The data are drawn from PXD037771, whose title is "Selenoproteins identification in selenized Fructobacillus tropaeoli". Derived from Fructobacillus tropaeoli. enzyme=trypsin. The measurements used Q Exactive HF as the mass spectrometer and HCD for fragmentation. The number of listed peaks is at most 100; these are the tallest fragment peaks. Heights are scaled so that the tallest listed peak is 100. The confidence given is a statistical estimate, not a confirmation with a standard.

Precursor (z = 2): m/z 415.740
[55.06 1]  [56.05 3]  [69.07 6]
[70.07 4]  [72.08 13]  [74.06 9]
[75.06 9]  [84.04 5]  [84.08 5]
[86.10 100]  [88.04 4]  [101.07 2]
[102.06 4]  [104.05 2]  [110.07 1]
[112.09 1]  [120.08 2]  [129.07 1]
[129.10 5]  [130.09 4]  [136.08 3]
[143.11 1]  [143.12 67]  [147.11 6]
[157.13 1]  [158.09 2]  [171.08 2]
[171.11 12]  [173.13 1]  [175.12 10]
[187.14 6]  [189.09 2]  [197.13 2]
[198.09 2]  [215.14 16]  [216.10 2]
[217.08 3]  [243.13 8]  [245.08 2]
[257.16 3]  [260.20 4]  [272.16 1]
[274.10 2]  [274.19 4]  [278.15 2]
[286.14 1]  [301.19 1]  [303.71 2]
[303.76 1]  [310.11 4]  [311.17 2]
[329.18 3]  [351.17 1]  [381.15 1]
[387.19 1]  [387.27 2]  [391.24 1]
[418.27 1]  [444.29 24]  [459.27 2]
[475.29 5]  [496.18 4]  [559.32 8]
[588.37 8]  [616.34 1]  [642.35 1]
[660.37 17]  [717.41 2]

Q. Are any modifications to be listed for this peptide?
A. None.

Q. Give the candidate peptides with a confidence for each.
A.
1. GITDGLVR 99%

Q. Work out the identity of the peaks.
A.
y1: 175.12
y2: 274.19
y3: 387.27
y4: 444.29
y5: 559.32
y6: 660.37
b2: 171.11
b3: 272.16
b4: 387.19
y1-NH3: 158.09
y2-NH3: 257.16
y6-H2O: 642.35
a2: 143.12
internal IT-CO: 187.14
internal TD-CO: 189.09
internal IT-H2O: 197.13
internal IT: 215.14
internal TD: 217.08
internal TDG: 274.10
internal DGL: 286.14
imm(V): 72.08
imm(T): 74.06
imm(L/I): 86.10
imm(D): 88.04
imm(R-NH3): 112.09
Looks chimeric with: IEIGSALK [z=2] - y1 147.11, b2 243.13, y2 260.20, y4 418.27, y5 475.29, y6 588.37, y7 717.41